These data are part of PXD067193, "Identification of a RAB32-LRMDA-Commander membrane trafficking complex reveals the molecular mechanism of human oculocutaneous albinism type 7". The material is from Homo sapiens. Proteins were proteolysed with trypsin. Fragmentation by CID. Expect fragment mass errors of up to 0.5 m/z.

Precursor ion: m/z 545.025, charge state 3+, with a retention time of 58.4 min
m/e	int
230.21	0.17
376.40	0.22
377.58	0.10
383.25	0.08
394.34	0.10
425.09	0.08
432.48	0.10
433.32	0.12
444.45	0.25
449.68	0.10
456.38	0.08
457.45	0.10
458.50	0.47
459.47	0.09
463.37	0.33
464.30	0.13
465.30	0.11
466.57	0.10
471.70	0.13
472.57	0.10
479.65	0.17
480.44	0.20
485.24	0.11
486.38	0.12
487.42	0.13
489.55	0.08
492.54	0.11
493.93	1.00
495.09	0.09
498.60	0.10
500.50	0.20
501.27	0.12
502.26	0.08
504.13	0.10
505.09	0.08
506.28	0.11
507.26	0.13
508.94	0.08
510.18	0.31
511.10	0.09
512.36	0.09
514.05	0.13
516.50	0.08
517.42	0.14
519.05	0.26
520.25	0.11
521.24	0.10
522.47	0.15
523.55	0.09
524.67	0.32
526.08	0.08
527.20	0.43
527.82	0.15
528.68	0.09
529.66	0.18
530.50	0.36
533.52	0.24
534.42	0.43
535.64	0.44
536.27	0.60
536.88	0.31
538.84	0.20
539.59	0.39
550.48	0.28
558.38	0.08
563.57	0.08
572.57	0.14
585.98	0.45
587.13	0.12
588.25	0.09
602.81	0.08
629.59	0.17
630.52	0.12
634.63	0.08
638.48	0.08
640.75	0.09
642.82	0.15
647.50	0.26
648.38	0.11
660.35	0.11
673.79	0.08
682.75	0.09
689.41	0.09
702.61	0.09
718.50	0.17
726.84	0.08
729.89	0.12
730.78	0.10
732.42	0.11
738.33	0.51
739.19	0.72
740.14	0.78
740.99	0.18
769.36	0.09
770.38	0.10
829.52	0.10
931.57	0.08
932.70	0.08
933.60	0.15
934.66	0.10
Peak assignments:
y1: 376.40
y2: 463.37
y3: 534.42
y4: 647.50
y5: 718.50
y7: 933.60
b4^2+: 458.50
b5^2+: 493.93
b6^2+: 550.48
b7^2+: 585.98
b8^2+: 629.59
y2 M+1: 464.30
y4 M+1: 648.38
y7 M+1: 934.66
Top hit: [+229.1629]-K[+229.1629]ISQALASK[+229.1629]
Reliability: confident
Modified residues: a TMT 6/10/11-plex tag on the N-terminus, a TMT 6/10/11-plex tag on K1 and a TMT 6/10/11-plex tag on K9
Calculated monoisotopic mass: 1632.0543 Da
Share of listed intensity explained: 24%
Bond coverage: 6 of 8
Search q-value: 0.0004
Observed mass: 1632.053 Da